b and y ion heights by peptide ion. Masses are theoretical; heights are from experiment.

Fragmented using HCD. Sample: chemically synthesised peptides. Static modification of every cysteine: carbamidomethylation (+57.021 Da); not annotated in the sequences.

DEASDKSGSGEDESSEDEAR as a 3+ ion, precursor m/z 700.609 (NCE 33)
175.119 9% <y1>
245.077 100% <b2>
246.156 12% <y2>
316.114 20% <b3>
353.654 2% <y6^2>
375.199 21% <y3>
397.170 2% <y7^2>
403.146 5% <b4>
467.691 2% <b10^2>
490.226 30% <y4>
518.173 3% <b5>
532.212 2% <b11^2>
589.726 3% <b12^2>
619.268 33% <y5>
646.268 2% <b6>
706.300 61% <y6>
733.300 4% <b7>
790.321 5% <b8>
791.827 9% <y15^2>
793.332 78% <y7>
849.340 6% <y16^2>
877.353 4% <b9>
892.856 20% <y17^2>
922.375 19% <y8>
928.375 33% <y18^2>
934.375 16% <b10>
1037.402 18% <y9>
1063.417 12% <b11>
1166.444 2% <y10>
1178.444 11% <b12>
1223.466 4% <y11>
1310.498 2% <y12>
1367.519 3% <y13>
1454.551 5% <y14>

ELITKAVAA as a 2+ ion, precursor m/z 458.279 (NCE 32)
161.092 82% <y2>
230.150 37% <y5^2>
243.134 47% <b2>
260.160 3% <y3>
331.198 4% <y4>
337.216 6% <y7^2>
356.218 4% <b3>
457.266 3% <b4>
459.293 34% <y5>
560.340 100% <y6>
656.398 13% <b6>
673.424 47% <y7>
755.466 7% <b7>
786.508 2% <y8>
826.503 2% <b8>

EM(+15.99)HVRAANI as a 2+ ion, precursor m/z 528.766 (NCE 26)
132.102 10% <y1>
246.145 41% <y2>
277.085 27% <b2>
390.727 99% <y7^2>
406.198 21% <b7^2>
414.144 16% <b3>
463.219 84% <b8^2>
513.213 20% <b4>
544.320 84% <y5>
643.389 58% <y6>
669.314 12% <b5>
780.448 100% <y7>
811.388 35% <b7>
925.431 15% <b8>

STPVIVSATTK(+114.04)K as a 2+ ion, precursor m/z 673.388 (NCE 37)
147.113 13% <y1>
189.087 9% <b2>
286.140 10% <b3>
385.208 17% <b4>
389.251 42% <y2>
490.298 30% <y3>
498.292 7% <b5>
591.346 33% <y4>
662.383 32% <y5>
684.393 7% <b7>
749.415 100% <y6>
848.484 97% <y7>
961.568 91% <y8>
1060.636 19% <y9>
1157.689 13% <y10>

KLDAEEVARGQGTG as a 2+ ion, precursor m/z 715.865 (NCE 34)
177.087 4% <y2>
234.108 2% <y3>
242.186 19% <b2>
357.213 27% <b3>
428.250 8% <b4>
557.293 8% <b5>
575.290 15% <y6>
599.315 10% <b11^2>
627.826 8% <b12^2>
646.327 35% <y7>
678.349 8% <b13^2>
686.336 8% <b6>
745.395 38% <y8>
785.404 6% <b7>
856.441 8% <b8>
874.438 48% <y9>
1003.480 44% <y10>
1012.542 4% <b9>
1069.564 2% <b10>
1074.517 56% <y11>
1189.544 100% <y12>
1197.622 4% <b11>
1254.644 2% <b12>
1302.628 44% <y13>

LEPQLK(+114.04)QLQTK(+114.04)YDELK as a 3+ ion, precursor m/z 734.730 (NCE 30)
147.113 15% <y1>
243.134 42% <b2>
260.197 19% <y2>
389.239 12% <y3>
455.237 3% <y6^2>
468.245 2% <b4>
476.267 2% <b7^2>
504.266 14% <y4>
505.761 8% <y7^2>
569.791 2% <y8^2>
581.329 16% <b5>
626.333 4% <y9^2>
647.362 4% <b10^2>
667.330 25% <y5>
690.362 1% <y10^2>
811.431 14% <y11^2>
823.467 7% <b6>
867.973 19% <y12^2>
907.476 8% <b13^2>
909.468 17% <y6>
932.002 4% <y13^2>
951.526 4% <b7>
980.529 100% <y14^2>
1010.515 37% <y7>
1138.574 14% <y8>
1251.658 8% <y9>
1293.716 2% <b10>
1379.717 6% <y10>
1621.854 1% <y11>

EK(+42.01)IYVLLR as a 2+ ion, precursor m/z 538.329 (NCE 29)
175.119 8% <y1>
288.203 14% <y2>
300.155 28% <b2>
388.755 2% <y6^2>
401.287 33% <y3>
413.239 7% <b3>
473.808 3% <y7^2>
500.355 33% <y4>
663.419 100% <y5>
776.503 85% <y6>
946.608 1% <y7>

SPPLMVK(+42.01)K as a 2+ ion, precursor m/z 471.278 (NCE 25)
147.113 3% <y1>
185.092 33% <b2>
282.145 3% <b3>
317.218 4% <y2>
379.236 26% <y6^2>
395.229 2% <b4>
416.287 4% <y3>
427.762 38% <y7^2>
526.269 1% <b5>
547.327 9% <y4>
660.411 7% <y5>
757.464 100% <y6>
795.443 1% <b7>

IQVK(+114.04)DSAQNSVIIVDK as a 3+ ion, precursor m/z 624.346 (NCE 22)
147.113 5% <y1>
242.150 46% <b2>
262.140 7% <y2>
341.218 13% <b3>
361.208 8% <y3>
428.730 8% <b7^2>
474.292 7% <y4>
492.759 11% <b8^2>
508.293 6% <y9^2>
549.781 6% <b9^2>
587.376 23% <y5>
593.297 8% <b10^2>
686.445 13% <y6>
765.910 27% <y13^2>
773.477 18% <y7>
815.444 100% <y14^2>
856.452 7% <b7>
879.473 11% <y15^2>
887.520 27% <y8>
984.511 4% <b8>
1015.578 7% <y9>

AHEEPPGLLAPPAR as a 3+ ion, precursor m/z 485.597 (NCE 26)
175.119 2% <y1>
209.103 2% <b2>
220.634 30% <y4^2>
256.153 5% <y5^2>
312.695 1% <y6^2>
338.146 1% <b3>
343.209 10% <y3>
359.661 3% <b7^2>
416.203 25% <b8^2>
440.262 100% <y4>
467.188 8% <b4>
472.745 10% <b9^2>
494.801 1% <y10^2>
508.264 4% <b10^2>
511.299 47% <y5>
564.241 4% <b5>
624.383 20% <y6>
718.315 34% <b7>
794.488 3% <y8>
831.400 77% <b8>
944.484 8% <b9>
1015.521 4% <b10>